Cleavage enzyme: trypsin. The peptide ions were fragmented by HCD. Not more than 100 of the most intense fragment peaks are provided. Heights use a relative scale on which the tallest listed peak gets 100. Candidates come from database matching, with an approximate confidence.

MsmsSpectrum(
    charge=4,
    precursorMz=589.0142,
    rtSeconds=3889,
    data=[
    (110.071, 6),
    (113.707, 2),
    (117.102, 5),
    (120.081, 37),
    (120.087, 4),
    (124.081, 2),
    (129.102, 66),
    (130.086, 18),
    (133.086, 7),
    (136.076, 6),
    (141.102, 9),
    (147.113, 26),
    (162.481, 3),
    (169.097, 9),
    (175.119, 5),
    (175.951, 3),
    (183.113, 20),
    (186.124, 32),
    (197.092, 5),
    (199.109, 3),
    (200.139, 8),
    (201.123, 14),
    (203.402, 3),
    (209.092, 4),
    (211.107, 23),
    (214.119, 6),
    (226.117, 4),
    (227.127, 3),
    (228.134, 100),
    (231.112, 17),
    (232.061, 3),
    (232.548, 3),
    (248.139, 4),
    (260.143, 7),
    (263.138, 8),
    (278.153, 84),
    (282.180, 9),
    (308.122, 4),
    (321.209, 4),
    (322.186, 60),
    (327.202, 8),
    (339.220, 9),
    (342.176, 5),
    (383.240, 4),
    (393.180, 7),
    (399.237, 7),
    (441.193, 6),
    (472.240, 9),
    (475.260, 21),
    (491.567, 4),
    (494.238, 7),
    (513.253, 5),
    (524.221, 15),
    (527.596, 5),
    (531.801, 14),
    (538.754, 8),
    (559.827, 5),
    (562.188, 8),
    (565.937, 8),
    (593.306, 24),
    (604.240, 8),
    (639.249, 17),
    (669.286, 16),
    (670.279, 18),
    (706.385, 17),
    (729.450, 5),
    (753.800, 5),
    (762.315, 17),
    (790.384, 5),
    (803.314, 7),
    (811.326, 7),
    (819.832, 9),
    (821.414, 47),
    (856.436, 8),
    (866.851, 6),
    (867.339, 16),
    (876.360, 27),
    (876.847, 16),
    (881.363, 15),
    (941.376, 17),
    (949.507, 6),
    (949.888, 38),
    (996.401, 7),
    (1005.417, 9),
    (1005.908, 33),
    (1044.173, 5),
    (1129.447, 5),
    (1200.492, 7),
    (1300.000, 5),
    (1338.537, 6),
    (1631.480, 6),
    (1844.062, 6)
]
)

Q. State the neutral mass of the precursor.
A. The value is 2352.028 Da, the product of (m/z − 1.00728) and 4.

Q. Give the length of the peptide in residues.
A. It has 20 residues.

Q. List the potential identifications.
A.
* INVQFNNGEHGFDNKDMDMK - 99%

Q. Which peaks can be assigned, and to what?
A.
m/z 147.113: y1
m/z 278.153: y2
m/z 393.180: y3
m/z 197.092: y3++
m/z 524.221: y4
m/z 639.249: y5
m/z 441.193: y7++
m/z 996.401: y8
m/z 1200.492: y10
m/z 669.286: y11++
m/z 762.315: y13++
m/z 876.360: y15++
m/z 949.888: y16++
m/z 228.134: b2
m/z 327.202: b3
m/z 129.102: y1-H2O
m/z 130.086: y1-NH3
m/z 260.143: y2-H2O
m/z 753.800: y13-NH3++
m/z 941.376: y16-NH3++
m/z 1005.417: y17-NH3++
m/z 211.107: b2-NH3
m/z 200.139: a2
m/z 186.124: int NV-CO
m/z 214.119: int NV
m/z 342.176: int NVQ
m/z 110.071: imm. H
m/z 120.081: imm. F

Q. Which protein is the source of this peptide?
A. Ectonucleotide pyrophosphatase/phosphodiesterase family member 7 (ENPP7, Q6UWV6), residues 344 to 363.

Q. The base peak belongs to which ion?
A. The ion b2 accounts for m/z 228.134: the first 2 residues (IN), charge 1+.

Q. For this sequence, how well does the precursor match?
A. Against the calculated m/z of 589.0139, the error is +0.6 ppm.

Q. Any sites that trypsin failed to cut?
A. It contains 1, located after K15.